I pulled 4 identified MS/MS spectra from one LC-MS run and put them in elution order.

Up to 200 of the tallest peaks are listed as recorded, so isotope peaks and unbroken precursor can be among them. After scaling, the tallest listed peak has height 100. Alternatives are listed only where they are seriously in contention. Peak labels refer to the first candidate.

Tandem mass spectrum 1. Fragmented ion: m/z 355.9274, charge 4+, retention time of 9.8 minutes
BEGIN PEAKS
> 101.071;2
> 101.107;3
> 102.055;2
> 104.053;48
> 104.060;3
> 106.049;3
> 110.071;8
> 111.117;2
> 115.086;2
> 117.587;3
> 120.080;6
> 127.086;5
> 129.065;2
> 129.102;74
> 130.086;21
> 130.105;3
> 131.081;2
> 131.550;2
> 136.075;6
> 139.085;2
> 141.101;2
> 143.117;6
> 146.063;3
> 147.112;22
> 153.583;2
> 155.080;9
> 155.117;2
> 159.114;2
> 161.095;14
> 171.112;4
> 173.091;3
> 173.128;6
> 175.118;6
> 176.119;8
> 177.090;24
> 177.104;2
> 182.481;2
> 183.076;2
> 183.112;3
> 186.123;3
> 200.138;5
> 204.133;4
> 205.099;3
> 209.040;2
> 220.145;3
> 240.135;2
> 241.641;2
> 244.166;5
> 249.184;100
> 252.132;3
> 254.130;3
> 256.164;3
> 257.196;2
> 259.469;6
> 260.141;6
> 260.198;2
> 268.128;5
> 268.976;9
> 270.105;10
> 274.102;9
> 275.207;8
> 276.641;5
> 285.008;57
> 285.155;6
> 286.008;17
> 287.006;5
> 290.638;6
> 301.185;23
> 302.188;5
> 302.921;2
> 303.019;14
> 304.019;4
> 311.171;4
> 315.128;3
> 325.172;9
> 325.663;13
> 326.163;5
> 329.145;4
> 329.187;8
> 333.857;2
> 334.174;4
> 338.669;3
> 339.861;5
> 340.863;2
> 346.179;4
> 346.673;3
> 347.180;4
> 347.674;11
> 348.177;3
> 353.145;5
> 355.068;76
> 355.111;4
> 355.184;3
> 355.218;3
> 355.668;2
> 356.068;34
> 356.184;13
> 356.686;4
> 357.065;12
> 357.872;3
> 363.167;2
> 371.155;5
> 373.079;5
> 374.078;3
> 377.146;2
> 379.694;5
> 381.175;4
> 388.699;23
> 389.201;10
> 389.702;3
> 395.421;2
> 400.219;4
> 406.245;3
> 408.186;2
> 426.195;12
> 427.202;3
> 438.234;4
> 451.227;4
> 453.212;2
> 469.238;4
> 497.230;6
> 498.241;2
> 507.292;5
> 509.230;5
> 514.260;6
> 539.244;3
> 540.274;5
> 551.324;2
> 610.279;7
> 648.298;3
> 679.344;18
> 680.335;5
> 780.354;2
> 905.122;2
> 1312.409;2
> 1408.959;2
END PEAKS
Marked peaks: 101.11: K immonium; 102.06: E immonium; 104.05: M immonium; 129.10: y1-H2O; 130.09: y1-NH3; 130.11: y1-H2O M+1; 147.11: y1; 183.11: b2-NH3; 200.14: b2; 257.20: y2-H2O; 259.47: y7(3+); 270.11: internal-PGD; 274.10: internal-GDT; 275.21: y2; 301.19: a3; 302.19: a3 M+1; 311.17: b3-H2O; 315.13: internal-EAN; 363.17: b7-NH3(2+); 371.16: internal-PGDT; 379.69: y7-H2O(2+); 388.70: y7(2+); 389.20: y7(2+) M+1; 389.70: y7(2+) M+2; 400.22: b4; 406.25: y3; 497.23: b5-NH3; 507.29: y4; 514.26: b5; 679.34: y6
Interpretation: AKEANMPGDTMKK, probability 0.99
Formula: C58H101N17O20S2
Error: -3.2 ppm
Order not shown by the fragments: A1-K2, E3-A4, G8-D9

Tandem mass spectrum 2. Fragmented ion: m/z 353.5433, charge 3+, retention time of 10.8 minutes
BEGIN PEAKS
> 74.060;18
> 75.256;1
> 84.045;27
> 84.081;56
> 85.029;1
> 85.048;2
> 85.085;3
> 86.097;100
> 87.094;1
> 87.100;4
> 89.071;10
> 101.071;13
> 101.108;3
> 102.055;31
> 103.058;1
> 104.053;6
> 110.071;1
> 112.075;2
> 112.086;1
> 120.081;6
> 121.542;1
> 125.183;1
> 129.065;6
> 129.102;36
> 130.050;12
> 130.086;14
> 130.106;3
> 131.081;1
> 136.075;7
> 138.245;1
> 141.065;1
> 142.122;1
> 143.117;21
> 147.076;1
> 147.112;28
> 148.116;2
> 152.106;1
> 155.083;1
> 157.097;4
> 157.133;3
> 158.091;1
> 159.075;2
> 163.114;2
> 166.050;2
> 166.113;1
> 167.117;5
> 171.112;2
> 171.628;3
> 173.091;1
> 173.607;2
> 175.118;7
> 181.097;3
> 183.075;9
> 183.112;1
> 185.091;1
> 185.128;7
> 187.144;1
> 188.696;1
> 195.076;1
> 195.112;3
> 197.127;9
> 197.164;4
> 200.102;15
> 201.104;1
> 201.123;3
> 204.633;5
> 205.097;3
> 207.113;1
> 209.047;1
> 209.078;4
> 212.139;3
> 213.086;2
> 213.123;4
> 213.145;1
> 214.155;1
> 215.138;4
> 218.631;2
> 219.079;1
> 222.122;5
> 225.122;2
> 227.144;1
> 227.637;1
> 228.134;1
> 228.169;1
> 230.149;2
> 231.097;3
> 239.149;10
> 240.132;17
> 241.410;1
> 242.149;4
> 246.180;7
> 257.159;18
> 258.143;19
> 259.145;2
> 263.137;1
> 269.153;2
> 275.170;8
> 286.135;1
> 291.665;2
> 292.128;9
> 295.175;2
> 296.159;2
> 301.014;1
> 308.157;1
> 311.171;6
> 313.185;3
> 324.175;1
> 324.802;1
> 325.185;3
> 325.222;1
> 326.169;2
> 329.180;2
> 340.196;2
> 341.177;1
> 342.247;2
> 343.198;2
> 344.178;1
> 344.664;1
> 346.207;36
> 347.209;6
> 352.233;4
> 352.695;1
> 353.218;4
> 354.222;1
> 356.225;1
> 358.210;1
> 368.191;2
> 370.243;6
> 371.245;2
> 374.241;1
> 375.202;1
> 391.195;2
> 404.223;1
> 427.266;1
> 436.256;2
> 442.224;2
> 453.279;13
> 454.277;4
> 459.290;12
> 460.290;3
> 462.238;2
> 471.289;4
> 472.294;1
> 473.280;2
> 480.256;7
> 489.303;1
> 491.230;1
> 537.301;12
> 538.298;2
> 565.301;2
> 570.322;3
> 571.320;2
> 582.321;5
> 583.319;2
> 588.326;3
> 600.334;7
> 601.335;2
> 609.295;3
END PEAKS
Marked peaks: 74.06: y1(2+); 84.05: E-H2O immonium; 84.08: K-NH3 immonium; 85.05: E-H2O immonium M+1; 85.09: K-NH3 immonium M+1; 86.10: L/I immonium; 87.10: L/I immonium M+1; 101.07: Q immonium; 101.11: a1; 102.06: E immonium; 103.06: E immonium M+1; 120.08: b2-H2O(2+); 129.10: y1-H2O; 130.09: y1-NH3; 130.11: y1-H2O M+1; 147.11: y1; 148.12: y1 M+1; 157.13: internal-IA-CO; 173.61: y3(2+); 185.13: internal-IA; 187.14: internal-LT-CO; 197.13: internal-LT-H2O; 200.10: internal-AQ; 201.10: internal-AQ M+1; 213.09: internal-TE-H2O; 214.16: internal-QL-CO; 215.14: internal-LT; 227.14: b4-H2O(2+); 227.64: b4-NH3(2+); 230.15: y4(2+); 231.10: internal-TE; 239.15: b2-H2O; 240.13: b2-NH3; 242.15: internal-QL; 257.16: b2; 258.14: y2-NH3; 259.15: y2-NH3 M+1; 275.17: y2; 291.67: b5-H2O(2+); 313.19: internal-IAQ; 325.19: internal-QLT-H2O; 326.17: internal-LTE-H2O; 329.18: y3-NH3; 342.25: a3; 343.20: internal-QLT; 344.18: internal-LTE; 346.21: y3; 347.21: y3 M+1; 370.24: b3; 371.25: b3 M+1; 442.22: internal-EIAQ; 453.28: b4-H2O; 459.29: y4; 460.29: y4 M+1; 471.29: b4; 472.29: b4 M+1; 570.32: y5-H2O; 582.32: b5-H2O; 583.32: b5-H2O M+1; 600.33: b5; 601.34: b5 M+1
Interpretation: KQLTEIAQK, probability 0.99
Formula: C46H83N13O15
Error: -4.8 ppm
Order not shown by the fragments: K1-Q2

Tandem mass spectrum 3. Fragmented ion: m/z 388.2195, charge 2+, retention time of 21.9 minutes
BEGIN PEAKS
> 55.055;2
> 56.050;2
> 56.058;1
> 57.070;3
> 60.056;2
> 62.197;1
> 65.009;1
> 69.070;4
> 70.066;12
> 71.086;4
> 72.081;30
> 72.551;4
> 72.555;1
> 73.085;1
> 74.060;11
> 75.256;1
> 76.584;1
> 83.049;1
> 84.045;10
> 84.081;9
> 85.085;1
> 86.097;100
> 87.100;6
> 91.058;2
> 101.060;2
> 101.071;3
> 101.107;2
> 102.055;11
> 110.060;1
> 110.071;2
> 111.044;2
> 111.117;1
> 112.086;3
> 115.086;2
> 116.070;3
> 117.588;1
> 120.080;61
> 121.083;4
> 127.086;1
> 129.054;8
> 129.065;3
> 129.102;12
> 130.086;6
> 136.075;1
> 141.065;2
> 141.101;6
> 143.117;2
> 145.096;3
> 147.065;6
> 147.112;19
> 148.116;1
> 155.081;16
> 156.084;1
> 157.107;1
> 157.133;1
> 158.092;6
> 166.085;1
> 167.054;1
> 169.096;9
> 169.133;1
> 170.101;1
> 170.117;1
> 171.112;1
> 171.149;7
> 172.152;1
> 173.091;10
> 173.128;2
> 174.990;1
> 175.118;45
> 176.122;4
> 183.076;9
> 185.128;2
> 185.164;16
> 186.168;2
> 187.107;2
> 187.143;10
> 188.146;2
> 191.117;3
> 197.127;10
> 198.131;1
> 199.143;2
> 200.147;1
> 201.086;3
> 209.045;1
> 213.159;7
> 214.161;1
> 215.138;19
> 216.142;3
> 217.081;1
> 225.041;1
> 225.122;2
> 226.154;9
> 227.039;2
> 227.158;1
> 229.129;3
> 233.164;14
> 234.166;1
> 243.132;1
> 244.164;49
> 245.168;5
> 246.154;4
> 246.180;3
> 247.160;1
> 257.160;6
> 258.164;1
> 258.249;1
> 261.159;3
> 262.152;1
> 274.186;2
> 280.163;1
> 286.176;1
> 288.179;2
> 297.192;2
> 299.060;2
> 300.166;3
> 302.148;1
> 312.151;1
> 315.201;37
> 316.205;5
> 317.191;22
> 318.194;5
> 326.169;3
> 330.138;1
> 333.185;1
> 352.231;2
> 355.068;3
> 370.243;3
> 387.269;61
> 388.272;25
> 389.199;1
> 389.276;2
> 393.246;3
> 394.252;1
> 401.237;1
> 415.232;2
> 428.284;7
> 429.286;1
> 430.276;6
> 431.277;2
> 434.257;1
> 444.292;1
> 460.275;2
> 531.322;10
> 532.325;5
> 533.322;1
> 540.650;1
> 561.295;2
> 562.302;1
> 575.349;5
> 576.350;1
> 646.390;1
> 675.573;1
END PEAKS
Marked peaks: 70.07: P immonium; 84.05: E-H2O immonium; 84.08: K-NH3 immonium; 85.09: K-NH3 immonium M+1; 86.10: L/I immonium; 87.10: L/I immonium M+1; 101.11: K immonium; 102.06: a1; 120.08: F immonium; 121.08: F immonium M+1; 129.10: y1-H2O; 130.09: y1-NH3; 141.10: internal-AP-CO; 147.11: y1; 148.12: y1 M+1; 157.13: internal-IA-CO; 169.10: internal-AP; 170.10: internal-AP M+1; 173.09: a2; 183.08: b2-H2O; 185.13: internal-IA; 201.09: b2; 226.15: y2-H2O; 227.16: y2-H2O M+1; 233.16: internal-FI-CO; 234.17: internal-FI-CO M+1; 244.16: y2; 245.17: y2 M+1; 261.16: internal-FI; 288.18: y5(2+); 297.19: y3-H2O; 315.20: y3; 316.21: y3 M+1; 428.28: y4; 429.29: y4 M+1; 575.35: y5; 576.35: y5 M+1; 646.39: y6
Interpretation: EAFIAPK, probability 0.99
Formula: C37H58N8O10
Error: -4.0 ppm
Order not shown by the fragments: none

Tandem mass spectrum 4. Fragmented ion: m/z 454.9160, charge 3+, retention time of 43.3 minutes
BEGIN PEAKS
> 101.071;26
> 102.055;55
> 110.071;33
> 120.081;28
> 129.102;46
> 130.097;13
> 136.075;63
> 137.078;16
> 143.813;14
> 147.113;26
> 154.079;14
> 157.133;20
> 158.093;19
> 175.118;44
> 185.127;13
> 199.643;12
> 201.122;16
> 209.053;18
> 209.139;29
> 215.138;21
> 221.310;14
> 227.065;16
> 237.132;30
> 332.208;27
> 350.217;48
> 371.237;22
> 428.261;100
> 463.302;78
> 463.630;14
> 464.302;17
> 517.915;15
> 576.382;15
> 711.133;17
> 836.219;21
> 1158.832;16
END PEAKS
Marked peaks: 102.06: E immonium; 110.07: H immonium; 158.09: y1-NH3; 175.12: y1; 209.14: a2; 237.13: b2; 332.21: b3-H2O; 350.22: b3; 371.24: y3; 428.26: y4; 463.30: b4; 464.30: b4 M+1; 576.38: b5
Interpretation: HVLIIEDDGPVR, probability 0.99
Formula: C60H99N17O19
Error: -3.0 ppm
Order not shown by the fragments: H1-V2, E6-D8, P10-V11

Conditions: Species of origin: Nitrospira moscoviensis. Sample details: run type: fraction series; strain: M-1; genome: NZ_CP011801.1; material: cells; medium: NOB mineral salts medium with nitrite; setting: membrane bioreactor, steady state; extract: soluble protein fraction, high pH reversed-phase fractionated; fraction: high pH fraction 2. Proteolysis was carried out with trypsin. Mass spectrometer used: Q Exactive.